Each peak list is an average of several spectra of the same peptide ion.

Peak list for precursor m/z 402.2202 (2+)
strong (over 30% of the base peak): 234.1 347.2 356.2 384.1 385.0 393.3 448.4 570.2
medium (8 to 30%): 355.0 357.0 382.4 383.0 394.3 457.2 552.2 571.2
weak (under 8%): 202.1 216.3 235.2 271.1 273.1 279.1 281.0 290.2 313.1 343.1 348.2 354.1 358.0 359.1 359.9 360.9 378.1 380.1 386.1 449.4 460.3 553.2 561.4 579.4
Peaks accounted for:
234.1  y2
347.2  y3
356.2  b3
393.3  parent-H2O 2+
448.4  y4
449.4  y4 isotope
457.2  b4
552.2  b5-H2O
553.2  b5-H2O isotope
570.2  b5
571.2  b5 isotope
Best hit: E[Glu->pyro-Glu]LMTISK
Posterior probability: 0.95
Competing matches: -
Chemical formula: C35H62N8O11S
Matched intensity: 56%
Cleavages seen: 3 of 6
Protein match: Dihydrolipoyllysine-residue acetyltransferase component of pyruvate dehydrogenase complex (aceF, P06959)
Position in protein: 525-531
Species: Escherichia coli
Residues the ladder does not order: E1-M3, S6-K7

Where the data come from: Source organism: Escherichia coli. Fragmentation = CID. MS2 resolution: low (0.5 m/z tolerance).